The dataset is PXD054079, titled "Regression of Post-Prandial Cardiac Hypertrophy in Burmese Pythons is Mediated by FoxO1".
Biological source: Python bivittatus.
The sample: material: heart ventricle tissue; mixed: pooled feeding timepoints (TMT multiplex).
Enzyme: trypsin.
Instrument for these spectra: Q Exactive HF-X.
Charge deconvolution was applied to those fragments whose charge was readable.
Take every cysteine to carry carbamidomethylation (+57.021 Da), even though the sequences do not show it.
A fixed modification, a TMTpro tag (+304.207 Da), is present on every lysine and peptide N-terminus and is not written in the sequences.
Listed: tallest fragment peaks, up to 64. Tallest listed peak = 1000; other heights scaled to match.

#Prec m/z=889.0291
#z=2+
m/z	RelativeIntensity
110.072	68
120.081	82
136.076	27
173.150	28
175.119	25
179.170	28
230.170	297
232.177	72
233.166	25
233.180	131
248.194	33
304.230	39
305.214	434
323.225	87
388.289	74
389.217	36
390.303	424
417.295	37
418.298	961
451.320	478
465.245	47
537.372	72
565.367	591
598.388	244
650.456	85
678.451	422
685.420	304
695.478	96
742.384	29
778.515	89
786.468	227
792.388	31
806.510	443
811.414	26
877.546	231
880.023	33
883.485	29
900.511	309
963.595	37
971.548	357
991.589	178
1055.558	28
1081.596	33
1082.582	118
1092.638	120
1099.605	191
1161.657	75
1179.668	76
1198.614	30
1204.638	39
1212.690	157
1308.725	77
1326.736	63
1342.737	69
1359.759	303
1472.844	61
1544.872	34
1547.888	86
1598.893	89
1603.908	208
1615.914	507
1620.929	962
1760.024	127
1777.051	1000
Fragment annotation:
  1777.051 precursor+
  418.298 b_1+
  565.367 b_2+
  451.320 y_1+
  806.510 b_4+
  305.214 cleaved tag
  390.303 a_1+
  678.451 b_3+
  971.548 y_6+
  900.511 y_5+
  685.420 y_3+
  1359.759 y_9+
  598.388 y_2+
  877.546 b_5+
  786.468 y_4+
  1099.605 y_7+
  991.589 b_6+
  1212.690 y_8+
  1092.638 b_7+
  1082.582 y_7-NH3+
  778.515 a_4+
  650.456 a_3+
  120.081 F immonium
  1308.725 b_9-H2O+
  1179.668 b_8+
  1161.657 b_8-H2O+
  537.372 a_2+
  1342.737 y_9-NH3+
  1326.736 b_9+
  963.595 a_6+
  389.217 internal FLQ
  880.023 precursor-H2O++
  1081.596 y_7-H2O+
  883.485 y_5-NH3+
Peptide call: IFLQANTSFK, near certain
PTMs: only the fixed ones
Chemical formula: C71[13C]14H135N15[15N]4O21
Calculated mass: 1776.0431 Da
Explained intensity: 71%
Bond coverage: 9 of 9
From protein: Long-chain-fatty-acid--CoA ligase (ACSL1, A0A9F2QTX3)
Position in protein: 377-386
Residues whose order the peaks leave open: none